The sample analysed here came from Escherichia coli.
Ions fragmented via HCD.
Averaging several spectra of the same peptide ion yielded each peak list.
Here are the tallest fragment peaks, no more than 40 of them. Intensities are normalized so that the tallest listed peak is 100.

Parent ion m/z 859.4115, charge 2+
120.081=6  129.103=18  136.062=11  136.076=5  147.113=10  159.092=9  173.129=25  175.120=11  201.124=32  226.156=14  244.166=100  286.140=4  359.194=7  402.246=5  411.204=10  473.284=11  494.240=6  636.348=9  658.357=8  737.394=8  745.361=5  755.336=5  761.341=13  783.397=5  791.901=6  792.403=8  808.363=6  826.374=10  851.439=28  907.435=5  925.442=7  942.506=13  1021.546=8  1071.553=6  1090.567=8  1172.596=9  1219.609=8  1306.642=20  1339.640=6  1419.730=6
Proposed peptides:
- TVISES[+79.9663]GINTYAQVR [0.95]
Modified residues: phosphorylation on S6; Molecular formula: C70H117N20O28P; Calculated mass: 1716.8084 Da; Matched intensity: 37%; From protein: Tryptophan biosynthesis protein TrpCF (trpC, P00909); Protein positions: 211-225; Protein's organism: Escherichia coli
Labelled peaks: y1 (175.120) | y3 (402.246) | y4 (473.284) | y5 (636.348) | y6 (737.394) | y7 (851.439) | y9 (1021.546) | b2 (201.124) | y10-H3PO4 (1090.567) | y11-H3PO4 (1219.609) | y12-H3PO4 (1306.642) | y13-H3PO4 (1419.730) | a2 (173.129) | immonium Y (136.076)